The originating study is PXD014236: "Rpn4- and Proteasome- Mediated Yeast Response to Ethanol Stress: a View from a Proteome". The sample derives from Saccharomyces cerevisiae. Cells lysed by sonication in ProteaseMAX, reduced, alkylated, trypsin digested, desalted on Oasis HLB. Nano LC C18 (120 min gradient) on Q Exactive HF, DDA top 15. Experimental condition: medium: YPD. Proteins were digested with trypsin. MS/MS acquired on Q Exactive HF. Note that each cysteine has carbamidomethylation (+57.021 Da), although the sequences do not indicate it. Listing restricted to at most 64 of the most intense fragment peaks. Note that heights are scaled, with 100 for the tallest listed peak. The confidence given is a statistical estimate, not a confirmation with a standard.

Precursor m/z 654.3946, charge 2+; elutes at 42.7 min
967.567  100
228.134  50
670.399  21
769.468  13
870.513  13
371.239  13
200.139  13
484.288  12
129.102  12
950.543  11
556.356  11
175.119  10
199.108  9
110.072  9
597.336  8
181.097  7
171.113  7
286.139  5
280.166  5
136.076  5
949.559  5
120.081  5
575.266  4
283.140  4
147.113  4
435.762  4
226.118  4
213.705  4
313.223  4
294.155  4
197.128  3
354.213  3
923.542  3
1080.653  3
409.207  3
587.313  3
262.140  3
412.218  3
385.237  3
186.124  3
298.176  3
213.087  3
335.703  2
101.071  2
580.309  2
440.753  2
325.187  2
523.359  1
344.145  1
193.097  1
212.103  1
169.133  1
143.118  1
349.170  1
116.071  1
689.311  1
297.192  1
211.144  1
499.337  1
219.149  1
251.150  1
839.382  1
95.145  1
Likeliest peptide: GGIIPTVNGKPVR
Match confidence: near certain, 99%
Modifications: none; Elemental formula: C58H102N18O16; Calculated mass: 1306.7721 Da; Precursor mass error: +1.9 ppm; Bond coverage: 9 of 12; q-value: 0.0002; Specificity: one end was not made by the enzyme; Order not fixed by the main ion series: G1-I3, P11-V12
Annotated peaks:
967.567  100 (y9+)
228.134  50 (b3+)
670.399  21 (y6+)
769.468  13 (y7+)
870.513  13 (y8+)
371.239  13 (y3+)
200.139  13 (a3+)
484.288  12 (y9++)
129.102  12 (?)
950.543  11 (y9-NH3+)
556.356  11 (y5+)
175.119  10 (y1+)
199.108  9 (internal PT)
110.072  9 (?)
597.336  8 (internal PTVNGK)
181.097  7 (internal PT-H2O)
171.113  7 (internal GI)
286.139  5 (?)
280.166  5 (internal PTV-H2O)
136.076  5 (?)
949.559  5 (y9-H2O+)
120.081  5 (?)
575.266  4 (?)
283.140  4 (?)
147.113  4 (?)
435.762  4 (y8++)
226.118  4 (?)
213.705  4 (?)
313.223  4 (?)
294.155  4 (?)
197.128  3 (internal PV)
354.213  3 (y3-NH3+)
923.542  3 (?)
1080.653  3 (y10+)
409.207  3 (?)
587.313  3 (?)
262.140  3 (?)
412.218  3 (internal PTVN)
385.237  3 (y7++)
186.124  3 (internal GK)
298.176  3 (internal PTV)
213.087  3 (?)
335.703  2 (y6++)
101.071  2 (?)
580.309  2 (?)
440.753  2 (?)
325.187  2 (?)
523.359  1 (?)
344.145  1 (?)
193.097  1 (?)
212.103  1 (?)
169.133  1 (internal PV-CO)
143.118  1 (internal GI-CO)
349.170  1 (?)
116.071  1 (?)
689.311  1 (?)
297.192  1 (?)
211.144  1 (internal IP)
499.337  1 (y4+)
219.149  1 (?)
251.150  1 (?)
839.382  1 (?)
95.145  1 (?)